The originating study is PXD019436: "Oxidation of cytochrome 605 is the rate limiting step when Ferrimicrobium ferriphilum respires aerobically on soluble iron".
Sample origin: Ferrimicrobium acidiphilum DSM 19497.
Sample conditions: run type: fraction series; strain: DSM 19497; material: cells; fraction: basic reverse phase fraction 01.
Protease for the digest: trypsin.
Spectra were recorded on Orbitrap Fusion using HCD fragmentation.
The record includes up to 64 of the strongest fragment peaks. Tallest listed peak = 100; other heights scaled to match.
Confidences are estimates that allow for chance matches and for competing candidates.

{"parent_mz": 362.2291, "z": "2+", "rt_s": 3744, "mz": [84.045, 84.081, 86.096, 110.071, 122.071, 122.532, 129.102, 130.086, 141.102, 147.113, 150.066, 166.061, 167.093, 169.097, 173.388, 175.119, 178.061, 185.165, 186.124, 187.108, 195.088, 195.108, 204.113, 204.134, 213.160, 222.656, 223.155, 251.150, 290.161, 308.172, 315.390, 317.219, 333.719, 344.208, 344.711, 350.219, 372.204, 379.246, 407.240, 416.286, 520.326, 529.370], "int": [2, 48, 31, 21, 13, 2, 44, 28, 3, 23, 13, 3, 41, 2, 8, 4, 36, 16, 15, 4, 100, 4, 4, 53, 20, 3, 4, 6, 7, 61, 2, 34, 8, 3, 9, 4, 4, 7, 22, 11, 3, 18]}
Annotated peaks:
195.088 → b2
308.172 → b3
204.134 → y2
84.081 → K-NH3 immonium
129.102 → y1-H2O
167.093 → a2
317.219 → y3
86.096 → L/I immonium
130.086 → y1-NH3
147.113 → y1
407.240 → b4
110.071 → H immonium
213.160 → LV internal
529.370 → y5
185.165 → LV-CO internal
186.124 → y2-H2O
416.286 → y4
333.719 → y6^2
290.161 → b3-H2O
379.246 → a4
251.150 → HL internal
187.108 → y2-NH3
350.219 → HLV internal
223.155 → HL-CO internal
520.326 → b5
Ranked matches:
1. GHLVIGK | almost certain
PTMs: none
Calculated mass: 722.4439 Da
Precursor mass error: -0.4 ppm
Protein match: Thioredoxin (trxA2, A0A0D8FT52)
Protein positions: 52-58
Species: Ferrimicrobium acidiphilum
Observed mass: 722.444 Da